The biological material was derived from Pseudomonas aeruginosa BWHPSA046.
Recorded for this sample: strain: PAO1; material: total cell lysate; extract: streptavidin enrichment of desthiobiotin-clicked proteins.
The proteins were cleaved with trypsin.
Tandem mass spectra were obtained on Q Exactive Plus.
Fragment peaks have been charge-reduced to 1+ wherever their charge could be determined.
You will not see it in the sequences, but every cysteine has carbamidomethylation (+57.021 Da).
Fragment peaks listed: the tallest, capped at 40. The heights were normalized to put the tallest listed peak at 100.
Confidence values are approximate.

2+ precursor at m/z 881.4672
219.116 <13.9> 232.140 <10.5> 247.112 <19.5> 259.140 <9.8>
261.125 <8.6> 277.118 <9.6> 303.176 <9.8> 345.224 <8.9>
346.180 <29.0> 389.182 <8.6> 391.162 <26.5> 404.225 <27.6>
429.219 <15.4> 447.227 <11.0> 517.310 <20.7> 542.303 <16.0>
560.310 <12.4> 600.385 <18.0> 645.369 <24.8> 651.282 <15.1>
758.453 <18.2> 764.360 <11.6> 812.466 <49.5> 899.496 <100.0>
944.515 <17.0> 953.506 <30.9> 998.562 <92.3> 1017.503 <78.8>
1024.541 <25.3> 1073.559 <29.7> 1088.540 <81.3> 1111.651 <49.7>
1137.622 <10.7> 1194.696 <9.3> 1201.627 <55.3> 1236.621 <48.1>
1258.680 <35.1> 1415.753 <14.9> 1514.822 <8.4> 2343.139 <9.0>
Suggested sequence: FENLM(+15.99)IVSPDIGGVVR
Probability correct: 0.99
Also possible: none
PTMs: oxidation on M5
Mass error: +3.8 ppm
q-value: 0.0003
Protein match: Ribose-phosphate pyrophosphokinase (prs, Q9HVC5)
Protein's organism: Pseudomonas aeruginosa
Observed mass: 1760.920 Da
Order taken from the database: F1-E2, P9-D10, I11-R16
Annotation: b2 (277.118), b3 (391.162), internal M(+15.99)IVS (447.227), y6 (600.385), b5 (651.282), b6 (764.360), y8 (812.466), y9 (899.496), y10 (998.562), y11 (1111.651), y12 (1258.680)